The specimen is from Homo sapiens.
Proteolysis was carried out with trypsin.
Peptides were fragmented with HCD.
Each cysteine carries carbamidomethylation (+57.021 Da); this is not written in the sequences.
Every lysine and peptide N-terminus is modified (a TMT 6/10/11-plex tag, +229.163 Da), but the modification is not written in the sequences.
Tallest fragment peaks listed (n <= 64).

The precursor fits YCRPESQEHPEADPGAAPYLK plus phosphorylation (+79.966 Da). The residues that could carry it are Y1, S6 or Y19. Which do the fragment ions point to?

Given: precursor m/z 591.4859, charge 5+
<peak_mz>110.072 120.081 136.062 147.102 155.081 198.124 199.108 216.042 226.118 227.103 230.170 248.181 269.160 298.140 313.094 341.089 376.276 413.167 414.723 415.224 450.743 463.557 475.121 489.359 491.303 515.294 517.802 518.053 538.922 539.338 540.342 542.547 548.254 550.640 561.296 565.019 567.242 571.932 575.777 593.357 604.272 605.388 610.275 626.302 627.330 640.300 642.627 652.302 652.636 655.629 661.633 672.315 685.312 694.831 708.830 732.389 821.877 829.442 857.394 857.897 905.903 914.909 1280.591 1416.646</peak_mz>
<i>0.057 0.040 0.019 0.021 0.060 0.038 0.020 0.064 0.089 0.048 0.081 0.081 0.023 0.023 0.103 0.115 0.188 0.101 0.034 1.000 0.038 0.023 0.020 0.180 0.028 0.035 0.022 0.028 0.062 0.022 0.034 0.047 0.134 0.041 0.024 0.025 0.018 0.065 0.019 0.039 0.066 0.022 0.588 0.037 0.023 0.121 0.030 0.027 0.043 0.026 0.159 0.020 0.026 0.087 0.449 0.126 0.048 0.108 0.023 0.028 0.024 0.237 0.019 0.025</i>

The modification resides on Y19; written in full, YCRPESQEHPEADPGAAPY[Phospho]LK. y4++ at 415.224, b13+++ at 610.275 and b9++ at 708.830: consistent with Y19, not with S6. Evidence: y4++ at 415.224, b13+++ at 610.275 and b9++ at 708.830. Fits Y19. Does not fit Y1.

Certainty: 99%
Peak identities: 376.276 y1 | 489.359 y2 | 732.389 y3 | 829.442 y4 | 415.224 y4++ | 450.743 y5++ | 575.777 b7++ | 640.300 b8++ | 1416.646 b9 | 708.830 b9++ | 821.877 b11++ | 548.254 b11+++ | 857.394 b12++ | 571.932 b12+++ | 914.909 b13++ | 610.275 b13+++ | 642.627 b14+++ | 661.633 b15+++ | 685.312 b16+++ | 905.903 b13-H2O++ | 155.081 int PG | 199.108 int PE-CO | 226.118 int PGA | 227.103 int PE | 298.140 int PEA | 313.094 int PY[Phospho]-CO | 341.089 int PY[Phospho] | 413.167 int PEAD | 567.242 int PEADPG | 110.072 immonium H | 216.042 immonium Y(ph) | 230.170 cleaved tag | 857.897 b12++ iso1